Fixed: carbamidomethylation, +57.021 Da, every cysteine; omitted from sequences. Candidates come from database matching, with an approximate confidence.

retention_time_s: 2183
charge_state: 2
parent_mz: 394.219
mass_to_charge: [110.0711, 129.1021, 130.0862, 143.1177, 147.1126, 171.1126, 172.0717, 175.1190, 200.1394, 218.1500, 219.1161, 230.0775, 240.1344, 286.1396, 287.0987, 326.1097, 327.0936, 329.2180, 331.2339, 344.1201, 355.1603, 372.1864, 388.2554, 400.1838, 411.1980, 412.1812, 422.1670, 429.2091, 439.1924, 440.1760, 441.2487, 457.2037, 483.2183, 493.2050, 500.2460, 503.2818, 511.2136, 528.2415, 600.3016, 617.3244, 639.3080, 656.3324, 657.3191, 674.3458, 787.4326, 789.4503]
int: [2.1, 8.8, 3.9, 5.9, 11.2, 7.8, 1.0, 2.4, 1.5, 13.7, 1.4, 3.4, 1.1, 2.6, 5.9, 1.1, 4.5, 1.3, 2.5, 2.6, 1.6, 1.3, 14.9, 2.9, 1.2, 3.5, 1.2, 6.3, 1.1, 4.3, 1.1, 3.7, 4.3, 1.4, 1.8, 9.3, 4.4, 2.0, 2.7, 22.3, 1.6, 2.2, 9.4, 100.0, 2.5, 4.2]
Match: LGNDGLAK
Estimated confidence: almost certain
Modified residues: none | Formula: C33H58N10O12 | Share of listed intensity explained: 86% | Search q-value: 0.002
Peak identities: 147.11: y1, 218.15: y2, 331.23: y3, 388.26: y4, 503.28: y5, 617.32: y6, 674.35: y7, 171.11: b2, 400.18: b4, 457.20: b5, 129.10: y1-H2O, 130.09: y1-NH3, 200.14: y2-H2O, 600.30: y6-NH3, 656.33: y7-H2O, 657.32: y7-NH3, 439.19: b5-H2O, 440.18: b5-NH3, 143.12: a2, 372.19: a4, 429.21: a5, 787.43: prec, 172.07: int. GN, 230.08: int. ND, 286.14: int. DGL, 287.10: int. GND, 344.12: int. GNDG

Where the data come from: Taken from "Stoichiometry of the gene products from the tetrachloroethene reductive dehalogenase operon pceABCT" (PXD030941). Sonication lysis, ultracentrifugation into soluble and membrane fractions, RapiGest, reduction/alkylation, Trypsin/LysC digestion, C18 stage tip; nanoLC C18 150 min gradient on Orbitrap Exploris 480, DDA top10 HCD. The digesting enzyme was trypsin. What were the spectra measured on? Orbitrap Exploris 480.